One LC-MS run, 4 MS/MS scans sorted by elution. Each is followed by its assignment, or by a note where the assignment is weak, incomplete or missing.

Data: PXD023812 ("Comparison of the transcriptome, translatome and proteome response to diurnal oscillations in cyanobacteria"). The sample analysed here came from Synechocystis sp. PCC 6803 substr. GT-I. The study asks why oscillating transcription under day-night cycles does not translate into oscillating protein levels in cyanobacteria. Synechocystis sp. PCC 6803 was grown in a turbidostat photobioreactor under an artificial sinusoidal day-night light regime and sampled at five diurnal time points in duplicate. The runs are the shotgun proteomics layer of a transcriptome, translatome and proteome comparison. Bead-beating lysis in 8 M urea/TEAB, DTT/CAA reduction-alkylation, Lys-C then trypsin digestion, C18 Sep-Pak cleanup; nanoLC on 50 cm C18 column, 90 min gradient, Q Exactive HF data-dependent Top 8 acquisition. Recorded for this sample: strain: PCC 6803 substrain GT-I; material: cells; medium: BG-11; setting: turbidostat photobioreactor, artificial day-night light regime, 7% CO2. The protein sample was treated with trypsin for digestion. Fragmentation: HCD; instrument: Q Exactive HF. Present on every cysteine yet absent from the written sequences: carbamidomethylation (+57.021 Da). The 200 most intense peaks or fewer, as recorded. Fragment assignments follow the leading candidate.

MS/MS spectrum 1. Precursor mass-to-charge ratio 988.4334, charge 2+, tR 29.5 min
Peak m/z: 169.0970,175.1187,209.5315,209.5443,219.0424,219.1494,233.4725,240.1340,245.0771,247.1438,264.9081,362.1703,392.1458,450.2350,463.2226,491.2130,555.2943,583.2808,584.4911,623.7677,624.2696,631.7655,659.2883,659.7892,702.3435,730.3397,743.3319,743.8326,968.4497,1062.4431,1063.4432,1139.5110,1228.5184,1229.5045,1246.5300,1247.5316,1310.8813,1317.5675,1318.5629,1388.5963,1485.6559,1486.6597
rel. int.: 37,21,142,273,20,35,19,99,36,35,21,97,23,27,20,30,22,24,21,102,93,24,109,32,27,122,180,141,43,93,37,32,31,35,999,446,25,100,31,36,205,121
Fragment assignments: 1246.5300 y12 | 1247.5316 y12 iso1 | 1485.6559 y15 | 743.3319 y15^2+ | 743.8326 y15^2+ iso1 | 730.3397 b7 | 1486.6597 y15 iso1 | 659.2883 y13^2+ | 623.7677 y12^2+ | 1317.5675 y13 | 240.1340 int. PAA | 362.1703 b3 | 624.2696 y12^2+ iso1 | 1062.4431 y10 | 169.0970 int. PA | 1063.4432 y10 iso1 | 1388.5963 y14 | 245.0771 int. DE | 219.1494 a2 | 247.1438 b2 | 1229.5045 y12-NH3 | 659.7892 y13^2+ iso1 | 1318.5629 y13 iso1 | 1228.5184 y12-H2O | 491.2130 b4 | 702.3435 a7 | 392.1458 int. FDE | 175.1187 y1
Top candidate: VFDEPAAPSQGSQN[Deamidated]EEGGR (0.65) or VFDEPAAPSQGSQ[Deamidated]NEEGGR (0.10) or VFDEPAAPSQ[Deamidated]GSQNEEGGR (0.10)

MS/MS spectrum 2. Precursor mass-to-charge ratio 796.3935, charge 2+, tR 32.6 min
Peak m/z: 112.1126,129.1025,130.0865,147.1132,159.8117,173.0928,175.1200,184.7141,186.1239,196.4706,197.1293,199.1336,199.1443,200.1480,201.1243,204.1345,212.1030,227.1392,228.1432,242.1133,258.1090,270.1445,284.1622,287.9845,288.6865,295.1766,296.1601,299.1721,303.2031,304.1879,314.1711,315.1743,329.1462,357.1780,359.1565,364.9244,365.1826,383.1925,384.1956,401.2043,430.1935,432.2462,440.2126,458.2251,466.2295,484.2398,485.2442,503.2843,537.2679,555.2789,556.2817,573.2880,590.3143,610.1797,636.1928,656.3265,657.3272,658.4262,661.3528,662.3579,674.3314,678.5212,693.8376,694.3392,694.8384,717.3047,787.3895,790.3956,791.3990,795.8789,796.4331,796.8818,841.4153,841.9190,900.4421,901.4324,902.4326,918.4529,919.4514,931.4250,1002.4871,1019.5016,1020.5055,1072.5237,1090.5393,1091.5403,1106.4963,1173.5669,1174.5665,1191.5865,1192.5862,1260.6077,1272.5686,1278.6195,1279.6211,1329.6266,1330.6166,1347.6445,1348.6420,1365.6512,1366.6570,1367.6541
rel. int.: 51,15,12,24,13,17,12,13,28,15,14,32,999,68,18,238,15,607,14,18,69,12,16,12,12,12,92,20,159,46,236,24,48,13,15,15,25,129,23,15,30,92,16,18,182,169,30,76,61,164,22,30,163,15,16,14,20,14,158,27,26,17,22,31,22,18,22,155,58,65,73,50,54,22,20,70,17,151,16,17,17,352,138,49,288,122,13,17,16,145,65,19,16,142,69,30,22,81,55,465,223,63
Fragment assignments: 199.1443 a2 | 227.1392 b2 | 1365.6512 y14 | 1019.5016 y10 | 1090.5393 y11 | 204.1345 y2 | 314.1711 b3 | 1366.6570 y14 iso1 | 484.2398 b5-H2O | 555.2789 b6-H2O | 590.3143 y6 | 303.2031 y3 | 661.3528 y7 | 790.3956 y8 | 918.4529 y9 | 1191.5865 y12 | 1278.6195 y13 | 1020.5055 y10 iso1 | 383.1925 b4-H2O | 1091.5403 y11 iso1 | 296.1601 b3-H2O | 432.2462 y4 | 1347.6445 y14-H2O | 503.2843 y5 | 901.4324 y9-NH3 | 258.1090 int. QE | 1279.6211 y13 iso1 | 200.1480 a2 iso1 | 1192.5862 y12 iso1 | 1367.6541 y14 iso2 | 791.3990 y8 iso1 | 1348.6420 y14-H2O iso1 | 1072.5237 y11-H2O | 329.1462 int. QEA | 573.2880 b6 | 485.2442 b5-H2O iso1 | 430.1935 int. ATQE | 186.1239 y2-H2O | 662.3579 y7 iso1 | 674.3314 b7 | 147.1132 y1 | 315.1743 b3 iso1 | 384.1956 b4-H2O iso1 | 556.2817 b6-H2O iso1 | 787.3895 prec-H2O^2+ | 900.4421 y9-H2O | 1260.6077 y13-H2O | 201.1243 int. LS | 173.0928 int. TA | 1173.5669 y12-H2O | 902.4326 y9-NH3 iso1 | 919.4514 y9 iso1 | 1272.5686 b13-NH3 | 1174.5665 y12-H2O iso1 | 129.1025 y1-H2O | 401.2043 b4 | 359.1565 int. TQE | 228.1432 b2 iso1 | 656.3265 b7-H2O | 357.1780 int. AEVG | 130.0865 y1-NH3
Top candidate: [Delta:H(2)C(2)]-SLSSTATQEASAEVGK (0.35)

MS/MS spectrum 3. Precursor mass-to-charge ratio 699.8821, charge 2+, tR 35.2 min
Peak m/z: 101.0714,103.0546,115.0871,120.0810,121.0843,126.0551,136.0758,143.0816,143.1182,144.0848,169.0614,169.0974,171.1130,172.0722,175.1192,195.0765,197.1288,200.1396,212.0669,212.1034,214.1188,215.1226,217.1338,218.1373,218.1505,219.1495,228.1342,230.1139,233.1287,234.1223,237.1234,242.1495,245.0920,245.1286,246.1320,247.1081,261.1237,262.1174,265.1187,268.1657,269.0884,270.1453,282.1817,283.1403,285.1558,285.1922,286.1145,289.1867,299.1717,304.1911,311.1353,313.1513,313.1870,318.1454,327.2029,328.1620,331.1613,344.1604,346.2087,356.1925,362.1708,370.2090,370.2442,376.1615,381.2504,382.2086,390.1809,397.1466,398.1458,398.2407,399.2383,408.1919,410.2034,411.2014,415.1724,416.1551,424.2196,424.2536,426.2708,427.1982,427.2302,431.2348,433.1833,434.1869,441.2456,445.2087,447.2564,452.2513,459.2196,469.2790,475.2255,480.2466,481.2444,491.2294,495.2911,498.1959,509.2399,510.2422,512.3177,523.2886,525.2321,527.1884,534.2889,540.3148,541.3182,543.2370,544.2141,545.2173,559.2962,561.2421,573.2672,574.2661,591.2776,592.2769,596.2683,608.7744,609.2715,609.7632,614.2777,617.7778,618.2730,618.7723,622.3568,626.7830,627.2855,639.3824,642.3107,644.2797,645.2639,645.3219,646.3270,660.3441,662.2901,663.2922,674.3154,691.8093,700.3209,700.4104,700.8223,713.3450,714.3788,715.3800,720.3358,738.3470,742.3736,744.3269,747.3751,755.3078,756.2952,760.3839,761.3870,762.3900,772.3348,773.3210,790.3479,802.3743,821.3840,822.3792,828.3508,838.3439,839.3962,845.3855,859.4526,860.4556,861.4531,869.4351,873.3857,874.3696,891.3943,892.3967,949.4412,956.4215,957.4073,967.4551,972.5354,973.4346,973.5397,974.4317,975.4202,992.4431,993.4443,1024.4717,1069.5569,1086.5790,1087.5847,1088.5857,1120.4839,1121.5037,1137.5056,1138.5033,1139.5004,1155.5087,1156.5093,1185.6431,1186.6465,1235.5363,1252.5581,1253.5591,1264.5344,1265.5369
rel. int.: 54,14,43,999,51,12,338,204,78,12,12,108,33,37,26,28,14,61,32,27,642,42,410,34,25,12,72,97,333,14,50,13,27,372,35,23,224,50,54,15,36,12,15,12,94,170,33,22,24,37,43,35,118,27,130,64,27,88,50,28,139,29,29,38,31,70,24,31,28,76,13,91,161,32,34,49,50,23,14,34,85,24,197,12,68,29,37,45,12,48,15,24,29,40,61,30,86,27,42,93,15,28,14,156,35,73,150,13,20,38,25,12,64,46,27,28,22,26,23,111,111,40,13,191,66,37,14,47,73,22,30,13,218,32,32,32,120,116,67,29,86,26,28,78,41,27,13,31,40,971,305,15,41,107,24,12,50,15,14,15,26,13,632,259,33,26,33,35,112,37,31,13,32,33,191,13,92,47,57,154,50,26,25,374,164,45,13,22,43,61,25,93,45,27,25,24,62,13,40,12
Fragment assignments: 760.3839 y8 | 214.1188 b3 | 859.4526 y9 | 1086.5790 y11 | 761.3870 y8 iso1 | 860.4556 y9 iso1 | 143.0816 b2 | 972.5354 y10 | 285.1922 a4 | 1087.5847 y11 iso1 | 410.2034 b5-NH3 | 540.3148 b6 | 327.2029 int. VNI | 313.1870 b4 | 230.1139 int. TGA | 285.1558 int. AVN | 523.2886 b6-NH3 | 973.5397 y10 iso1 | 427.2302 b5 | 398.2407 int. AVNI | 543.2370 int. PTS[Formyl]TGA | 200.1396 y2-H2O | 346.2087 y4 | 1088.5857 y11 iso2 | 115.0871 a2 | 512.3177 a6 | 215.1226 b3 iso1 | 742.3736 y8-H2O | 639.3824 b7 | 447.2564 y5 | 541.3182 b6 iso1 | 861.4531 y9 iso2 | 356.1925 int. AAVN | 1185.6431 y12 | 212.1034 int. TGA-H2O | 1186.6465 y12 iso1 | 1069.5569 y11-NH3 | 218.1505 y2 | 424.2536 int. NIVP | 645.3219 y7-H2O | 289.1867 y3 | 762.3900 y8 iso2 | 426.2708 int. VNIV | 622.3568 b7-NH3 | 399.2383 a5 | 242.1495 int. AAV | 144.0848 b2 iso1
Top candidate: AAAVNIVPTS[Formyl]TGAAK (0.50) or AAAVNIVPT[Formyl]STGAAK (0.35)

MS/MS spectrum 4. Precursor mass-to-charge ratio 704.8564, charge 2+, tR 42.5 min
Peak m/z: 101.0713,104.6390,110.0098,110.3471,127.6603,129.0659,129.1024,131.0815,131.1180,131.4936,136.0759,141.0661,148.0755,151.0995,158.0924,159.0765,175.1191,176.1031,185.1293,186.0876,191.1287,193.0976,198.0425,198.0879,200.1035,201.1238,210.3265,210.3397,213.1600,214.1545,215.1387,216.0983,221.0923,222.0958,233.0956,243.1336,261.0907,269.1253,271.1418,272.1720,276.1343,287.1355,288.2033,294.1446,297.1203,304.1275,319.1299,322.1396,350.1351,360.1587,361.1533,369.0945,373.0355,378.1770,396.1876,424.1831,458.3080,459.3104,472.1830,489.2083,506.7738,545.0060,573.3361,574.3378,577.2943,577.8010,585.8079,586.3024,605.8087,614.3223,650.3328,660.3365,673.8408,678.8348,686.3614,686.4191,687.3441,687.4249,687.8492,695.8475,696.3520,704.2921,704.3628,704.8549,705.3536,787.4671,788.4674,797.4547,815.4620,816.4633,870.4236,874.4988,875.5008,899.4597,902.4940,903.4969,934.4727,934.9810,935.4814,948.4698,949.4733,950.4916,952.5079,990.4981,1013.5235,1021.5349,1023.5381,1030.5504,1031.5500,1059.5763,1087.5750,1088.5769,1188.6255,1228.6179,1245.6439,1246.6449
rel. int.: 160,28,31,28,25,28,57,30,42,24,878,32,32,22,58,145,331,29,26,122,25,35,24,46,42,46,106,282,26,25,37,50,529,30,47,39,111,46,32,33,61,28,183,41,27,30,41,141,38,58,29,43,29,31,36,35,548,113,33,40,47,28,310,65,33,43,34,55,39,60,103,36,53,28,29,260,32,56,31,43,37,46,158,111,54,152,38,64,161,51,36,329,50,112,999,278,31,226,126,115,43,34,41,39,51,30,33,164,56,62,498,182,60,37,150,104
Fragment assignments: 902.4940 y8 | 136.0759 imm. Y | 458.3080 y4 | 221.0923 b2 | 1087.5750 y10 | 175.1191 y1 | 573.3361 y5 | 903.4969 y8 iso1 | 686.4191 y6 | 288.2033 y2 | 1088.5769 y10 iso1 | 1030.5504 y9 | 815.4620 y7 | 101.0713 imm. Q | 1245.6439 y12 | 159.0765 int. GT | 322.1396 b3 | 186.0876 int. GQ | 459.3104 y4 iso1 | 704.8549 prec^2+ | 1246.6449 y12 iso1 | 574.3378 y5 iso1 | 797.4547 y7-H2O | 1188.6255 y11 | 614.3223 y12-H2O^2+ | 158.0924 y1-NH3 | 687.4249 y6 iso1 | 1031.5500 y9 iso1 | 586.3024 y11-NH3^2+ | 705.3536 prec^2+ iso1 | 816.4633 y7 iso1 | 1013.5235 y9-NH3 | 216.0983 int. QS | 506.7738 y9-H2O^2+ | 198.0879 int. QS-H2O | 269.1253 int. TGQ-H2O | 695.8475 prec-H2O^2+ | 294.1446 a3 | 489.2083 b5-H2O | 243.1336 int. T[Formyl]L | 215.1387 int. T[Formyl]L-CO | 1228.6179 y12-NH3 | 696.3520 prec-H2O^2+ iso1 | 193.0976 a2 | 585.8079 y11-H2O^2+ | 141.0661 int. GT-H2O | 131.0815 int. GT-CO | 304.1275 b3-H2O | 222.0958 b2 iso1 | 361.1533 b4-H2O | 287.1355 int. TGQ
Top candidate: YGTGQST[Formyl]LDGIIR (0.60) or YGTGQS[Formyl]TLDGIIR (0.30)